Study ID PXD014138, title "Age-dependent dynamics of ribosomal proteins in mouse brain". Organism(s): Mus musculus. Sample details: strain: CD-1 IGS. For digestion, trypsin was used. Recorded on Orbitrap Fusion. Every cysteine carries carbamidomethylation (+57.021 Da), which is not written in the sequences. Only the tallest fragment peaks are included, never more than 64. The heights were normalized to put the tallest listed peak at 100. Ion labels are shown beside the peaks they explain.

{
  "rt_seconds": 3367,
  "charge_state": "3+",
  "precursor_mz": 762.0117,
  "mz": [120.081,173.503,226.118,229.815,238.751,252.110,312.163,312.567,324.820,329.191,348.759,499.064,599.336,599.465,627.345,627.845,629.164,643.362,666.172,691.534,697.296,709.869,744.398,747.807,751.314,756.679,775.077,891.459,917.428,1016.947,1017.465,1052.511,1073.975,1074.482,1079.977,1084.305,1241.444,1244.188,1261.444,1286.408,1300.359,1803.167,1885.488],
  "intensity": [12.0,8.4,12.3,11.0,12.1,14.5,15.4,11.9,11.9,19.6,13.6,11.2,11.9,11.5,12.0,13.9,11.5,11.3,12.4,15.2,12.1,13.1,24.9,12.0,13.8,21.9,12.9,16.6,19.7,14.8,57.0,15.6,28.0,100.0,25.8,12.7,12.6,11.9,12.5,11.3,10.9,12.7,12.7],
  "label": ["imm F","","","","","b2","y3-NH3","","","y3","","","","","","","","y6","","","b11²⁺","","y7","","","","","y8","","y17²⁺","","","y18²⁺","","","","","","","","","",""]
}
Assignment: HNAEERYDAFCFTSNLPGR
Probability: 90%
Modified residues: only the fixed ones; Molecular formula: C98H142N30O32S; Theoretical neutral mass: 2283.0127 Da; Matched intensity: 23%; Cleavages seen: 6 of 18; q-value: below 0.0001; Protein match: Hyaluronan and proteoglycan link protein 4 (Hapln4, Q80WM4); Organism: Mus musculus